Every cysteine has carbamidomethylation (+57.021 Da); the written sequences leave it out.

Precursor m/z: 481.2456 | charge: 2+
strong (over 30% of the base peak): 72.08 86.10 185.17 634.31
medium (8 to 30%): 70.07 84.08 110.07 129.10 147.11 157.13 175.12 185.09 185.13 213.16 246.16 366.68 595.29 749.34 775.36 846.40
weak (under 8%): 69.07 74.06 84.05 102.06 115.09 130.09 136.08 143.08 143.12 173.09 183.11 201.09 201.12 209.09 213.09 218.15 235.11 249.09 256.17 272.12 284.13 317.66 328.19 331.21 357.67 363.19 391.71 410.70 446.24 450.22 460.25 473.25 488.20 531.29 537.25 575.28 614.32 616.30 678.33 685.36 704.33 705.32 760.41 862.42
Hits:
  VIDPSSSEK (confidence 0.99)
Modifications: none
Formula: C40H68N10O17
Precursor error: +0.3 ppm
Intensity explained: 67%
Bond coverage: 7 of 8
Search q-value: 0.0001
Species: Gibberella zeae
Neutral mass: 960.477 Da
Residues the ladder does not order: S7-E8
Labelled peaks:
70.07,Imm-P
72.08,Imm-V
84.05,Imm-E-H2O
84.08,Imm-K-NH3
86.10,Imm-L/I
102.06,Imm-E
129.10,y1-H2O
130.09,y1-NH3
147.11,y1
185.09,int. PS
185.17,a2
213.09,int. DP
213.16,b2
272.12,int. PSS
317.66,y6^2+
328.19,b3
363.19,y3
450.22,y4
488.20,int. PSSSE
537.25,y5
616.30,y6-H2O
634.31,y6
749.34,y7
862.42,y8

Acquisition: Sample: Fusarium graminearum. The sample: extract: stress granule-enriched fraction. The digesting enzyme was trypsin. The instrument in this experiment was Q Exactive.